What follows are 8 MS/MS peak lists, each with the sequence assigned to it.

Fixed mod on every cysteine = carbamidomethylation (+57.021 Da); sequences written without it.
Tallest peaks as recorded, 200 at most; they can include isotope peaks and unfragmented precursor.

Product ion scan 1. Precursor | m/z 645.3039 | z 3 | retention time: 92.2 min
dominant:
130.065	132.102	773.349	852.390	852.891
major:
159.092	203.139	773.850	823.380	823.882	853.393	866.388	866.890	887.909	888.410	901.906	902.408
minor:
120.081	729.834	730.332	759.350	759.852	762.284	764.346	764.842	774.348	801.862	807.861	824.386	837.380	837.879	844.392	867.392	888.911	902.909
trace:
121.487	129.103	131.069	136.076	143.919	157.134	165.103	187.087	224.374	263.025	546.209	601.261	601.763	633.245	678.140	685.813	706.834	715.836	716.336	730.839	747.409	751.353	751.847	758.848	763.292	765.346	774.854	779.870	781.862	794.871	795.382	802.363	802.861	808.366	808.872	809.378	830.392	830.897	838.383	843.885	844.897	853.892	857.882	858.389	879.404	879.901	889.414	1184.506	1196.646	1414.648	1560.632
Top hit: DCNRSEPWRVSASWAL
Assignment confidence: 99%
Lower-ranked matches: none close
Mods: only the fixed ones | Calculated mass: 1932.8901 Da | Bond coverage: 8 of 15 | Stretches of unproven order: D1-R4, P7-R9, V10-A12
Peak identities: 132.102 y(1) +L, 203.139 y(2) +A, 546.209 b(4), 633.245 b(5) +S, 762.284 b(6) +E, 601.261 b(9)²⁺ +PWR, 729.834 b(12)²⁺ +VSA, 773.349 b(13)²⁺ +S, 866.388 b(14)²⁺ +W, 901.906 b(15)²⁺ +A, 764.346 b(13)-H2O²⁺, 857.882 b(14)-NH3²⁺, 159.092 imm. W, 601.763 b(9)²⁺ isotope, 730.332 b(12)²⁺ isotope, 730.839 b(12)²⁺ 2nd isotope, 763.292 b(6) isotope, 764.842 b(13)-H2O²⁺ isotope, 765.346 b(13)-H2O²⁺ 2nd isotope, 773.850 b(13)²⁺ isotope, 774.348 b(13)²⁺ 2nd isotope, 774.854 b(13)²⁺ 3rd isotope, 858.389 b(14)-NH3²⁺ isotope, 866.890 b(14)²⁺ isotope, 867.392 b(14)²⁺ 2nd isotope, 902.408 b(15)²⁺ isotope, 902.909 b(15)²⁺ 2nd isotope

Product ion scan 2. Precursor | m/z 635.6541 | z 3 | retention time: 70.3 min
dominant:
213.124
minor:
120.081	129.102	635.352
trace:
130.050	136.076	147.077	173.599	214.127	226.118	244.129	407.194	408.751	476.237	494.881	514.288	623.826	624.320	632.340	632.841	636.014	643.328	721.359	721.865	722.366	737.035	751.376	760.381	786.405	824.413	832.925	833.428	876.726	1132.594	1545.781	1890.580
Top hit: DKYGLKGLQEGGQGGGFPP
Assignment confidence: 90%
Lower-ranked matches: none close
Mods: none | Calculated mass: 1903.9428 Da | Bond coverage: 6 of 18 | Stretches of unproven order: D1-K2, G4-E10, Q13-G16
Peak identities: 213.124 y(2) +PP, 244.129 b(2) +DK, 407.194 b(3) +Y, 1132.594 b(10), 623.826 b(12)²⁺ +GG, 1545.781 b(16), 226.118 b(2)-H2O, 120.081 imm. F, 136.076 imm. Y, 214.127 y(2) isotope

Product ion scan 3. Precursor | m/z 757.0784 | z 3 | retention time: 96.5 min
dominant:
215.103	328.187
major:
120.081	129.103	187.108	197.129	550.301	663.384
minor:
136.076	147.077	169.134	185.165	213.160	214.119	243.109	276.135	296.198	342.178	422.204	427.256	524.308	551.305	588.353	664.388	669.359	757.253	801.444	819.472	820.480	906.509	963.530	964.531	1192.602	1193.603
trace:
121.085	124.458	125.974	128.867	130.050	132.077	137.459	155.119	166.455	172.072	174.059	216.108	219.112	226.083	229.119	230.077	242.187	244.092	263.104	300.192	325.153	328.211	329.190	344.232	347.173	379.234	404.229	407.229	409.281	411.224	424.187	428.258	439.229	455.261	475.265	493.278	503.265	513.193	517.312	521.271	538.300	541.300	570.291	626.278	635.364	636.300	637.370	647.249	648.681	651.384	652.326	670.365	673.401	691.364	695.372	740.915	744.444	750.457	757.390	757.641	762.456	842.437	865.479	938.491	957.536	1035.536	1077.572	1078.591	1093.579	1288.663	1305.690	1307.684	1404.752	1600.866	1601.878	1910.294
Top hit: DVIVNQPVVIDNGSGVIKAGFAG
Assignment confidence: 99%
Lower-ranked matches: none close
Mods: none | Calculated mass: 2268.2114 Da | Bond coverage: 17 of 22 | Stretches of unproven order: D1-V2, P7-V8, A19-F21, A22-G23
Peak identities: 147.077 y(2) +AG, 422.204 y(5) +AGF, 550.301 y(6) +K, 663.384 y(7) +I, 762.456 y(8) +V, 819.472 y(9) +G, 906.509 y(10) +S, 963.530 y(11) +G, 1077.572 y(12) +N, 1192.602 y(13) +D, 1305.690 y(14) +I, 1404.752 y(15) +V, 1600.866 y(17) +PV, 215.103 b(2) +DV, 328.187 b(3) +I, 427.256 b(4) +V, 541.300 b(5) +N, 669.359 b(6) +Q, 865.479 b(8) +PV, 276.135 y(3)-H2O, 1288.663 y(14)-NH3, 652.326 b(6)-NH3, 187.108 a(2), 300.192 a(3), 169.134 internal PV-CO, 172.072 internal NG, 185.165 internal VI-CO, 197.129 internal PV, 213.160 internal VI, 214.119 internal VN, 219.112 internal FA, 229.119 internal ID, 230.077 internal DN, 242.187 internal IK, 243.109 internal NQ, 296.198 internal PVV, 342.178 internal VNQ, 347.173 internal AGFA, 404.229 internal KAGF, 409.281 internal PVVI, 439.229 internal VNQP, 455.261 internal IVNQ, 524.308 internal PVVID, 120.081 imm. F, 121.085 imm. F isotope, 216.108 b(2) isotope, 329.190 b(3) isotope, 428.258 b(4) isotope, 551.305 y(6) isotope, 664.388 y(7) isotope, 670.365 b(6) isotope, 820.480 y(9) isotope, 964.531 y(11) isotope, 1193.603 y(13) isotope, 1601.878 y(17) isotope

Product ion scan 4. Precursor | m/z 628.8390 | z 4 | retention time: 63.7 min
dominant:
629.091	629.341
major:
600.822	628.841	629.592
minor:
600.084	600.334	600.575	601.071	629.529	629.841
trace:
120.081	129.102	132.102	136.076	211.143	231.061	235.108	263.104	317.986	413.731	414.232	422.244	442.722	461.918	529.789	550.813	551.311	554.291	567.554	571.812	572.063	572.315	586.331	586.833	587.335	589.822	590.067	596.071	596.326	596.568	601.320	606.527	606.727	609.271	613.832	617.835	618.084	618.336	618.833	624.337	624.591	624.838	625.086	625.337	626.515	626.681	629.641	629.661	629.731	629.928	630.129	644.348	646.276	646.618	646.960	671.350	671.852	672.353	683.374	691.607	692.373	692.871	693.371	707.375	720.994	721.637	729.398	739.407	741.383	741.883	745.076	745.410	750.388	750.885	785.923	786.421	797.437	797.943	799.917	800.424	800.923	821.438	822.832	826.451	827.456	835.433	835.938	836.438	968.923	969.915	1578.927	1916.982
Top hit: DFSVGRRTPLPDASVAPQSRSRL
Assignment confidence: 90%
Lower-ranked matches: none close
Mods: none | Calculated mass: 2511.3306 Da | Bond coverage: 11 of 22 | Stretches of unproven order: S3-T8, P9-L10, P17-R22
Peak identities: 132.102 y(1) +L, 422.244 y(7)²⁺, 550.813 y(10)²⁺ +SVA, 586.331 y(11)²⁺ +A, 692.373 y(13)²⁺ +PD, 461.918 y(13)³⁺, 797.437 y(15)²⁺ +PL, 600.084 y(22)⁴⁺, 263.104 b(2) +DF, 613.832 b(11)²⁺, 671.350 b(12)²⁺ +D, 750.388 b(14)²⁺ +AS, 799.917 b(15)²⁺ +V, 835.433 b(16)²⁺ +A, 729.398 y(6)-NH3, 826.451 y(7)-NH3, 413.731 y(7)-NH3²⁺, 683.374 y(13)-H2O²⁺, 741.383 b(14)-H2O²⁺, 235.108 a(2), 624.337 p-H2O⁴⁺, 624.591 p-NH3⁴⁺, 628.841 p⁴⁺, 120.081 imm. F, 414.232 y(7)-NH3²⁺ isotope, 586.833 y(11)²⁺ isotope, 587.335 y(11)²⁺ 2nd isotope, 600.334 y(22)⁴⁺ isotope, 624.838 p-NH3⁴⁺ isotope, 625.086 p-NH3⁴⁺ 2nd isotope, 625.337 p-NH3⁴⁺ 3rd isotope, 629.091 p⁴⁺ isotope, 629.341 p⁴⁺ 2nd isotope, 629.592 p⁴⁺ 3rd isotope, 671.852 b(12)²⁺ isotope, 672.353 b(12)²⁺ 2nd isotope, 692.871 y(13)²⁺ isotope, 693.371 y(13)²⁺ 2nd isotope, 741.883 b(14)-H2O²⁺ isotope, 800.424 b(15)²⁺ isotope, 800.923 b(15)²⁺ 2nd isotope, 827.456 y(7)-NH3 isotope, 835.938 b(16)²⁺ isotope, 836.438 b(16)²⁺ 2nd isotope

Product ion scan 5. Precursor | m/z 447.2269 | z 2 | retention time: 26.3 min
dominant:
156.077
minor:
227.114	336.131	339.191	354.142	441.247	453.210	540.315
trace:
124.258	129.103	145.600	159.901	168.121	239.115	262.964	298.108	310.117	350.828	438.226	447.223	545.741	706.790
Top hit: DTHVTLAH
Assignment confidence: 99%
Lower-ranked matches: none close
Mods: none | Calculated mass: 892.4403 Da | Bond coverage: 5 of 7 | Stretches of unproven order: D1-T2, T5-L6
Peak identities: 156.077 y(1) +H, 227.114 y(2) +A, 441.247 y(4) +TL, 540.315 y(5) +V, 339.191 y(6)²⁺ +H, 354.142 b(3) +DTH, 453.210 b(4) +V, 336.131 b(3)-H2O, 438.226 p-H2O²⁺, 239.115 internal TH

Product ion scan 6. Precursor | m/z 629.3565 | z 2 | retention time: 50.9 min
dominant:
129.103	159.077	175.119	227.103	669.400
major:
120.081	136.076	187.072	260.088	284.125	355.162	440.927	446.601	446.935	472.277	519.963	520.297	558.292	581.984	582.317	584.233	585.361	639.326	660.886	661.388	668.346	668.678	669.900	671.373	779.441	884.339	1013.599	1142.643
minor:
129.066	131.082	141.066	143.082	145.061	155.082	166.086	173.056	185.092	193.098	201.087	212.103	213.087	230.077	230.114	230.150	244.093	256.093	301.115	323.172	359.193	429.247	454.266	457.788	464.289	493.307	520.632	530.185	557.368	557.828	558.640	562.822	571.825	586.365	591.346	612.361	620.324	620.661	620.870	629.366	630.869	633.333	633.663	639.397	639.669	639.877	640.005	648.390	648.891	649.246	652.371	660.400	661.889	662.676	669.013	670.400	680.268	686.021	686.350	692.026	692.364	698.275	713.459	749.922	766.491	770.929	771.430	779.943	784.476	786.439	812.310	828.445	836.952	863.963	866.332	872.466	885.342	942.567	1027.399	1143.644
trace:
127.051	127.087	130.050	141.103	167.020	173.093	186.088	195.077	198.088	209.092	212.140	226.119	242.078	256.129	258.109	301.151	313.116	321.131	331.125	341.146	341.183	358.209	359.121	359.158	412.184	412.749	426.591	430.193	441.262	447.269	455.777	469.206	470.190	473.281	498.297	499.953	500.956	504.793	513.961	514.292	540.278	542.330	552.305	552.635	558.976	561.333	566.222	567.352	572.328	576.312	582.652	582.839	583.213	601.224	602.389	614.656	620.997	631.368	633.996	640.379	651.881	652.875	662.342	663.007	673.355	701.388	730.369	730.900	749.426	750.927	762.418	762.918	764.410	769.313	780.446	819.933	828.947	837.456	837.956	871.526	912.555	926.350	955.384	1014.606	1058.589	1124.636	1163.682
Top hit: [+42.0106]-STKIIKASAAEP
Assignment confidence: 99%
Lower-ranked matches: none close
Mods: acetylation on the N-terminus | Calculated mass: 1256.6976 Da | Bond coverage: 9 of 11 | Stretches of unproven order: T2-K3, A7-S8
Peak identities: 673.355 y(7), 786.439 y(8) +I, 130.050 b(1) +[+42.0106]-S, 359.193 b(3) +TK, 472.277 b(4) +I, 585.361 b(5) +I, 713.459 b(6) +K, 871.526 b(8) +AS, 942.567 b(9) +A, 1013.599 b(10) +A, 1142.643 b(11) +E, 571.825 b(11)²⁺, 227.103 y(2)-H2O, 441.262 y(9)-H2O²⁺, 213.087 b(2)-H2O, 341.183 b(3)-H2O, 454.266 b(4)-H2O, 567.352 b(5)-H2O, 498.297 b(10)-H2O²⁺, 1124.636 b(11)-H2O, 562.822 b(11)-H2O²⁺, 557.368 a(5), 473.281 b(4) isotope, 572.328 b(11)²⁺ isotope, 586.365 b(5) isotope, 1014.606 b(10) isotope, 1143.644 b(11) isotope

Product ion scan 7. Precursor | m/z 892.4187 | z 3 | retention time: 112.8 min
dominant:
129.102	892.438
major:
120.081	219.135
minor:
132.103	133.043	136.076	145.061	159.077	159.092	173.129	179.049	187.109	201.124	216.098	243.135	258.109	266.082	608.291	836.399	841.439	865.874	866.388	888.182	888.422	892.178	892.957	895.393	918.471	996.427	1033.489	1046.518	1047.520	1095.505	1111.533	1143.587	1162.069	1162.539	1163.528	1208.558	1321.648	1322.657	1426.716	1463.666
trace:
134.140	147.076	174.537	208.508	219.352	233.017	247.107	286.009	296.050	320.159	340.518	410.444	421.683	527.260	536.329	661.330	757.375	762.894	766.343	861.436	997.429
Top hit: DVKPDTTFEEFATVVCEDSKSASL
Assignment confidence: 90%
Lower-ranked matches: none close
Mods: only the fixed ones | Calculated mass: 2674.2320 Da | Bond coverage: 8 of 23 | Stretches of unproven order: D1-T7, F8-E9, F11-V14, E17-A22
Peak identities: 132.103 y(1) +L, 219.135 y(2) +S, 836.399 y(8), 996.427 y(9) +C, 1095.505 y(10) +V, 757.375 b(7), 1033.489 b(9) +FE, 1162.539 b(10) +E, 201.124 y(2)-H2O, 1463.666 b(13)-H2O, 187.109 a(2), 320.159 internal FAT, 120.081 imm. F, 133.043 imm. C(cam), 997.429 y(9) isotope

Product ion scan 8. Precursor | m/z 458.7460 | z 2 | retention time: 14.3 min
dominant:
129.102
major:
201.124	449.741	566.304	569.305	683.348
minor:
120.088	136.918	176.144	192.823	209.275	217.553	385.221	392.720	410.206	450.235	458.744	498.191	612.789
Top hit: DLRPSNKS
Assignment confidence: 90%
Lower-ranked matches: none close
Mods: none | Calculated mass: 915.4774 Da | Bond coverage: 3 of 7 | Stretches of unproven order: D1-R3, P4-S5, K7-S8
Peak identities: 385.221 b(3) +DLR, 569.305 b(5) +PS, 683.348 b(6) +N, 392.720 y(7)-NH3²⁺, 201.124 a(2), 449.741 p-H2O²⁺, 450.235 p-NH3²⁺, 458.744 p²⁺

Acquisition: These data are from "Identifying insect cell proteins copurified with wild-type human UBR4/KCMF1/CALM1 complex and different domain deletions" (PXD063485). Taxon: Trichoplusia ni. Recorded for this sample: strain: High Five cells; material: purified recombinant human UBR4/KCMF1/CALM1 complex with copurified insect proteins; extract: HisTrap affinity and size-exclusion purification. The peptides result from digestion with Asp-N. Run on Orbitrap Exploris 480, fragmented with HCD.